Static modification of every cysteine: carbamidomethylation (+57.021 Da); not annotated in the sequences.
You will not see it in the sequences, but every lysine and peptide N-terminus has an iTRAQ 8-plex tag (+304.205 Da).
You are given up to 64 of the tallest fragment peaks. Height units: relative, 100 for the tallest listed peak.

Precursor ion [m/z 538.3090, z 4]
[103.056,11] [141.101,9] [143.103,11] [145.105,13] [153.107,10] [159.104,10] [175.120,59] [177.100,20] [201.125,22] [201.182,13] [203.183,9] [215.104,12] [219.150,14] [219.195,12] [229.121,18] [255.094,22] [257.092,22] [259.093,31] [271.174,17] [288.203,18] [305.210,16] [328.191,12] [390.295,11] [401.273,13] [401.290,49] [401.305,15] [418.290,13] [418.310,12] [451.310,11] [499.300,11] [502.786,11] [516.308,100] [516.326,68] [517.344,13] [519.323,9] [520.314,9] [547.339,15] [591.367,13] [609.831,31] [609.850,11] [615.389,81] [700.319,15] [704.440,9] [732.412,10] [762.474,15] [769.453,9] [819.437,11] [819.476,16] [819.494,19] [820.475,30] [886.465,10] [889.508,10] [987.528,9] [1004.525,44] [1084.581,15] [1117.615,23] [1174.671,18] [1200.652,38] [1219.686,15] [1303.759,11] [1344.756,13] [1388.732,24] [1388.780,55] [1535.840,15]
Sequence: LEGERDITLGFVDLLR
Probability correct: 0.99
Elemental formula: C89[13C]7H160N25[15N]O29; Theoretical neutral mass: 2149.2050 Da; Backbone bonds with an ion: 13 of 15; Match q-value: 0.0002; Residues the ladder does not order: G3-R5
Annotation: [(175.120, "y1"), (288.203, "y2"), (401.290, "y3"), (516.308, "y4"), (615.389, "y5"), (819.476, "y7"), (418.290, "b1"), (547.339, "b2"), (889.508, "b5"), (1004.525, "b6"), (1117.615, "b7"), (609.831, "b8++"), (1388.780, "b10"), (1535.840, "b11"), (271.174, "y2-NH3"), (1200.652, "b8-H2O"), (390.295, "a1"), (215.104, "int(VD)"), (305.210, "whole tag")]

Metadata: The sample was obtained from Arachis hypogaea. The digesting enzyme was trypsin. MS/MS acquired on TripleTOF 5600.